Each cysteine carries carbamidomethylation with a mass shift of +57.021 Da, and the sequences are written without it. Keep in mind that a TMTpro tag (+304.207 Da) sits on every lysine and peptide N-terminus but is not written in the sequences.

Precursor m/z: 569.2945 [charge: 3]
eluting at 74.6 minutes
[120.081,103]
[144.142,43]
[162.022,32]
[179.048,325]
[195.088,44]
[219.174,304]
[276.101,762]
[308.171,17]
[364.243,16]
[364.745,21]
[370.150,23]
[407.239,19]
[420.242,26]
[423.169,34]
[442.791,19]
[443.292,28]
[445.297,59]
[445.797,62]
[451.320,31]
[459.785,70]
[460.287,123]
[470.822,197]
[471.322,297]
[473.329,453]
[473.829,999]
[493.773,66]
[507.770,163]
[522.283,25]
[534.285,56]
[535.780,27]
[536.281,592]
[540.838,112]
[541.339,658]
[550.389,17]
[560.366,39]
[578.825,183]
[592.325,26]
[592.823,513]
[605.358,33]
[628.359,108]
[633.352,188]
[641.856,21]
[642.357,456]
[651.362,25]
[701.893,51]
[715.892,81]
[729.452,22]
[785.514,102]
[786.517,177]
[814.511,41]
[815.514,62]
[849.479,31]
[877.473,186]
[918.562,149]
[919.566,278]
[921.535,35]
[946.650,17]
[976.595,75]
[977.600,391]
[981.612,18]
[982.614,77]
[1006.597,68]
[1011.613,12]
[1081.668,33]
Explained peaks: 276.101: y2, 536.281: b7^2+, 592.823: b8^2+, 642.357: b9^2+, 179.048: y1, 633.352: b3, 877.473: b5, 507.770: b6^2+, 120.081: imm(F), 715.892: b10^2+, 534.285: b2, 423.169: y3, 605.358: a3, 849.479: a5, 420.242: b1, 651.362: internal PFHGLV, 407.239: internal HGLV, 308.171: internal HGL
Possible sequences: {"DNVPFHGLVFPC": 0.99}
Modifications: only the fixed ones; Molecular formula: C73[13C]7H117N17[15N]2O20S; Theoretical neutral mass: 1704.8619 Da; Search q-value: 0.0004; Protein's organism: Mus musculus; Measured neutral mass: 1704.862 Da; Specificity: one end was not made by the enzyme; Order not fixed by the main ion series: P4-F5

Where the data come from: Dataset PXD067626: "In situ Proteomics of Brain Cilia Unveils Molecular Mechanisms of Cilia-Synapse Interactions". Material from Mus musculus was analysed. The proteins underwent trypsin digestion. Fragmentation mode: HCD.